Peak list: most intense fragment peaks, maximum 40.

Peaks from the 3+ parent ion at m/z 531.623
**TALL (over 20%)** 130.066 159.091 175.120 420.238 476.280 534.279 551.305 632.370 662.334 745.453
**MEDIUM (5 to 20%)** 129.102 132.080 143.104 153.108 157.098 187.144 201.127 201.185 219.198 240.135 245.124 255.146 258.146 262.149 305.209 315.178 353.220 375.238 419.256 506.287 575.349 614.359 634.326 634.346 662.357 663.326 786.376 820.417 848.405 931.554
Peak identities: y1 at 175.120, y2 at 262.149, y3 at 375.238, y4 at 476.280, y5 at 575.349, y6 at 632.370, y7 at 745.453, b1 at 420.238, b2 at 534.279, b3 at 662.334, b4 at 848.405, y2-NH3 at 245.124, y6-H2O at 614.359, a2 at 506.287, a3 at 634.346, a4 at 820.417, int(GV-CO) at 129.102, int(GV) at 157.098, imm. W at 159.091, tag ion at 305.209
Suggested sequence: [iTRAQ8plex]-DNQWLGVTLSR, probability 0.99
Mods: an iTRAQ 8-plex tag on the N-terminus
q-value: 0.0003
From protein: Integrin subunit alpha 4 (ITGA4, A0ABI7YWT4)
Residues: 126-136
Protein's organism: Felis catus
Measured neutral mass: 1591.847 Da
Order not shown by the fragments: none

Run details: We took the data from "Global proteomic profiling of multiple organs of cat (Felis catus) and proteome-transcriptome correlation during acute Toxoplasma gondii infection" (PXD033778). Organism of origin: Felis catus. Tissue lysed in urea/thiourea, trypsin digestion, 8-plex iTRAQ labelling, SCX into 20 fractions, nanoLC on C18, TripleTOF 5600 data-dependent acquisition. Conditions of this sample: time: 7 days post-infection. Proteolytic enzyme: trypsin. MS/MS acquired on TripleTOF 5600.